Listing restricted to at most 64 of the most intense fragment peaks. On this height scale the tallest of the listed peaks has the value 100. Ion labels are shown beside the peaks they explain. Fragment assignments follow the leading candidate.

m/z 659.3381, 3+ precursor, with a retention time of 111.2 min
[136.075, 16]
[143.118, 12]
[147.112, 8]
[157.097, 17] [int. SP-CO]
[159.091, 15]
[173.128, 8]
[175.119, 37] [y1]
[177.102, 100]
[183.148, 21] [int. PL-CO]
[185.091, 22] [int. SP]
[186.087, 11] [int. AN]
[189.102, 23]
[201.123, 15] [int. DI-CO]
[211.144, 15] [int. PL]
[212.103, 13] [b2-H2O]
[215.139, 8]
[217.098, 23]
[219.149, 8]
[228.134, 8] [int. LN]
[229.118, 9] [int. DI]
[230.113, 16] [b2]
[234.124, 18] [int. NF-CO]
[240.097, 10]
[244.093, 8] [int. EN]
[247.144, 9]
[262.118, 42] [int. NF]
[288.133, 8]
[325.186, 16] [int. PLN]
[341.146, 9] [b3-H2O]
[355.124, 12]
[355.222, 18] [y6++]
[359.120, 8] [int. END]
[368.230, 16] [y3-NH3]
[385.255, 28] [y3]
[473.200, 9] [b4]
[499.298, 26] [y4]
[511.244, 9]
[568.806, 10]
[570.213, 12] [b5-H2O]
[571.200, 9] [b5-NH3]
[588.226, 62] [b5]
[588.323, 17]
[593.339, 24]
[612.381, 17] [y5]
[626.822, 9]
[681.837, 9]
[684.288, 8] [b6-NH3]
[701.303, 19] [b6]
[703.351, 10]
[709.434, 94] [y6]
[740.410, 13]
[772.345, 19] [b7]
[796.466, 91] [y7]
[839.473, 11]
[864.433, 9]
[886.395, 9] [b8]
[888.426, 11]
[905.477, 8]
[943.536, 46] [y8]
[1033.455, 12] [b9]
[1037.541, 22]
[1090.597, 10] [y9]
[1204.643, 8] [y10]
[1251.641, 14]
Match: (cam)-ATENDIANFFSPLNPIR
Certainty: likely

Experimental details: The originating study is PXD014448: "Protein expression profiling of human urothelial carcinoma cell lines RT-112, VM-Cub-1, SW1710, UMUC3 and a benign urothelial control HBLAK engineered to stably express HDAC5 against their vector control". The material is from Homo sapiens. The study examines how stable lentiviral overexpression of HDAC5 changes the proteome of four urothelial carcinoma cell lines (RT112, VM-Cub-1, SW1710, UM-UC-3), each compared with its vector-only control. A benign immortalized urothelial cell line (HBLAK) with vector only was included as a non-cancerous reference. Recorded for this sample: strain: UM-UC-3; material: cultured cells; genotype: HDAC5 overexpression (lentiviral); health: urothelial carcinoma; medium: DMEM GlutaMAX with 10% fetal calf serum. The proteins had been digested by trypsin. Peptides were fragmented with HCD and the spectra were recorded on Q Exactive.